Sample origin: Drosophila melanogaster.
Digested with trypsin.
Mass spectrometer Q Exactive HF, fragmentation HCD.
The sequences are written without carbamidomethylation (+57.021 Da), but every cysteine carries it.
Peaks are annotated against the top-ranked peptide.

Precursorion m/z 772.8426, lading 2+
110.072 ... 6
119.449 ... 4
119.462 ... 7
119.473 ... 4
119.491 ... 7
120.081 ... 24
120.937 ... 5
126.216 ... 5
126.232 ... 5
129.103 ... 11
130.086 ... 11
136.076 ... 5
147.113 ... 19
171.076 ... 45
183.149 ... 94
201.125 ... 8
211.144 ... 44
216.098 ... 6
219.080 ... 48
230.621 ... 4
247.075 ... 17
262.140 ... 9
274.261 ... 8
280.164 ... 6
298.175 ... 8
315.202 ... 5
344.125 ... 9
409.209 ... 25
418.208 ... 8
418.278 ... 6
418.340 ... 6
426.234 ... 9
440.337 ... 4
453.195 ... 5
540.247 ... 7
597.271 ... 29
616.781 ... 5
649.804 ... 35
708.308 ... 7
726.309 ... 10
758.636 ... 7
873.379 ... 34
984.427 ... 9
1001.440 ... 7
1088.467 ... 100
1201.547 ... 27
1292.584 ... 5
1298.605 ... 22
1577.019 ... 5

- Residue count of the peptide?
  Residue count: 13.

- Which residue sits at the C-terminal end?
  Lysine, i.e. K.

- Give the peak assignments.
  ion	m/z
imm(F)	120.081
y1-H2O	129.103
y1-NH3	130.086
y1	147.113
int(PL-CO)	183.149
int(LS)	201.125
int(PL)	211.144
int(SQ)	216.098
a2	219.080
b2	247.075
y2	262.140
int(PLS-H2O)	280.164
int(PLS)	298.175
b3	344.125
y3	409.209
int(PLSQ)	426.234
y4	540.247
y5	597.271
y11^2	649.804
y6-H2O	708.308
y6	726.309
y7	873.379
y8-NH3	984.427
y8	1001.440
y9	1088.467
y10	1201.547
y11	1298.605

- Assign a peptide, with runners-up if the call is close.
  DMPLSQFEGMFDK
Estimated probability: 99%